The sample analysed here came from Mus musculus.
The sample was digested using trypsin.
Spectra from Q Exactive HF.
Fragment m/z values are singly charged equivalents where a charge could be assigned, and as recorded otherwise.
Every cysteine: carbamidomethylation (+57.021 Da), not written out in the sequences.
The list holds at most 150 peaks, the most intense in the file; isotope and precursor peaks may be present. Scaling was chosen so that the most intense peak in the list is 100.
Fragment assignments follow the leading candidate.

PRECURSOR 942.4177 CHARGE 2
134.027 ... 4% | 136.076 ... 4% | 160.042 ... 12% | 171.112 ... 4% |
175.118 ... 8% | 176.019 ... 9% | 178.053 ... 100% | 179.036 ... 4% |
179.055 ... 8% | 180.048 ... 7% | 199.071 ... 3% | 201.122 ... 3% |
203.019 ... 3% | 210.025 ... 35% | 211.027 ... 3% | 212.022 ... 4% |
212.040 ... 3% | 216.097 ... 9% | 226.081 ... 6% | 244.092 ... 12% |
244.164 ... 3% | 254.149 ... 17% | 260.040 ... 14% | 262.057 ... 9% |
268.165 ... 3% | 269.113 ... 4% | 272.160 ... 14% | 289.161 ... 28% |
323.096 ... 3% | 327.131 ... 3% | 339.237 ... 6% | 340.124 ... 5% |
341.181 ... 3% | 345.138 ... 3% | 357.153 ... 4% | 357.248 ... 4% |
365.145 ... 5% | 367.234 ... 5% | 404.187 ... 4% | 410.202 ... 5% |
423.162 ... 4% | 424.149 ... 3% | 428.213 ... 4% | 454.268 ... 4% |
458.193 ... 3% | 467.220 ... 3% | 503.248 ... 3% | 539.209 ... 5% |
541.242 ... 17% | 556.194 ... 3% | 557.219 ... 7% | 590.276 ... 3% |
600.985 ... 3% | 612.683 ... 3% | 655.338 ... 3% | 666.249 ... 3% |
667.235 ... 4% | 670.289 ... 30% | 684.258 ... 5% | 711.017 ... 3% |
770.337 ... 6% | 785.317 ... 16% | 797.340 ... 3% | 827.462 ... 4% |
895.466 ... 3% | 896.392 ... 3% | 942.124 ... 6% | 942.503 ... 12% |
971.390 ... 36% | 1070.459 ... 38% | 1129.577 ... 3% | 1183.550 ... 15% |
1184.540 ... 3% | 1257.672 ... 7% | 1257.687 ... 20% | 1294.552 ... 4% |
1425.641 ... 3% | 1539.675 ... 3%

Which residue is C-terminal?
R = arginine.

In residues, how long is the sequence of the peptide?
It has 15 residues.

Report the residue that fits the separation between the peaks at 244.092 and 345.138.
Observed 101.046, residue mass 101.048, matched to threonine (T).

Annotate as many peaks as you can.
175.118 = y1, 289.161 = y2, 404.187 = y3, 541.242 = y4, 670.289 = y5, 785.317 = y6, 971.390 = y7, 1070.459 = y8, 1183.550 = y9, 1425.641 = y11, 1539.675 = y12, 770.337 = y12++, 244.092 = b2, 345.138 = b3, 1294.552 = y10-NH3, 226.081 = b2-H2O, 327.131 = b3-H2O, 556.194 = b5-NH3, 684.258 = b6-NH3, 797.340 = b7-NH3, 896.392 = b8-NH3, 216.097 = a2, 458.193 = int TNNQ

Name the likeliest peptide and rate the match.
{"NETNNQIVWDEHDNR": "99%"}

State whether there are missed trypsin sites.
Zero.